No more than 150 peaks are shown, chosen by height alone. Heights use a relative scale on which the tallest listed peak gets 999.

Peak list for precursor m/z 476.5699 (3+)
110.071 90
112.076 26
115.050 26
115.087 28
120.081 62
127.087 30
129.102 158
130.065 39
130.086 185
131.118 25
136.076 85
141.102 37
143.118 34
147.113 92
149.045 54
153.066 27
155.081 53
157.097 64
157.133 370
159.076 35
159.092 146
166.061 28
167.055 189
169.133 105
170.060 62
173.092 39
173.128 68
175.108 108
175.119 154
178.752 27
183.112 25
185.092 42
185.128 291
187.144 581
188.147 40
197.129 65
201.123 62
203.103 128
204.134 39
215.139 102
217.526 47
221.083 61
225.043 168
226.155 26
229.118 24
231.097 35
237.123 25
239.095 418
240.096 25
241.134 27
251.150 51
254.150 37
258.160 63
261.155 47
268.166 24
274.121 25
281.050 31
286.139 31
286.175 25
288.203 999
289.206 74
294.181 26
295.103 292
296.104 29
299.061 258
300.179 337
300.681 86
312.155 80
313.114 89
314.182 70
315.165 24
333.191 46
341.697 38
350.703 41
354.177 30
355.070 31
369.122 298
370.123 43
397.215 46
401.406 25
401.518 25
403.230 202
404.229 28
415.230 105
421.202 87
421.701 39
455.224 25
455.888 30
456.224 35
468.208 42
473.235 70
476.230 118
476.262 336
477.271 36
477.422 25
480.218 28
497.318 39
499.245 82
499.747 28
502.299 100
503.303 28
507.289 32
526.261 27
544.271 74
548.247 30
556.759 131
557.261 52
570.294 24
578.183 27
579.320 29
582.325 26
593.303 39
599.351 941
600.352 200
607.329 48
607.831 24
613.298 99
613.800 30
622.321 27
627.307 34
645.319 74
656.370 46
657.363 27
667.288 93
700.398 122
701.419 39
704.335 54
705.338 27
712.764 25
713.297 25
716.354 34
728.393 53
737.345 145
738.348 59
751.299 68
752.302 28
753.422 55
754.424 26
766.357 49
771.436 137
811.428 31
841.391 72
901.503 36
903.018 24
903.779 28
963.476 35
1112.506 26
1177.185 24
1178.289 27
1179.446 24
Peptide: TTIDGVHNEQWK
Certainty: good, 90%
Lower-ranked matches: none
Chemical formula: C62H94N18O21; Precursor mass error: +2.6 ppm; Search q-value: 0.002; Taxon: Phaffia rhodozyma
Peak annotations: 147.113 is y1, 333.191 is y2, 704.335 is y5, 841.391 is y6, 421.202 is y6²⁺, 499.245 is y8²⁺, 1112.506 is y9, 556.759 is y9²⁺, 613.298 is y10²⁺, 203.103 is b2, 129.102 is y1-H2O, 130.086 is y1-NH3, 185.092 is b2-H2O, 175.108 is a2, 110.071 is imm H, 159.092 is imm W, 421.701 is y6²⁺ isotope, 499.747 is y8²⁺ isotope, 557.261 is y9²⁺ isotope, 613.800 is y10²⁺ isotope, 705.338 is y5 isotope

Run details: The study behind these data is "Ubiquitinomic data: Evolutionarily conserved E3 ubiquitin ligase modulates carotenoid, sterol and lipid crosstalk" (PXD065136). Biological source: Phaffia rhodozyma. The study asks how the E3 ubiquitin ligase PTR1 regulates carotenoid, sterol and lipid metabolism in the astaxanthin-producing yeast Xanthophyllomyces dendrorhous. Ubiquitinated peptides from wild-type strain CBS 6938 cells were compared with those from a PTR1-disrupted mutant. Conditions of this sample: strain: CBS 6938; genotype: wild type; material: cells; time: 12 h culture; extract: K-ε-GG ubiquitin remnant peptide enrichment. The digestion used trypsin. Tandem mass spectra were obtained on Q Exactive HF-X by means of HCD fragmentation.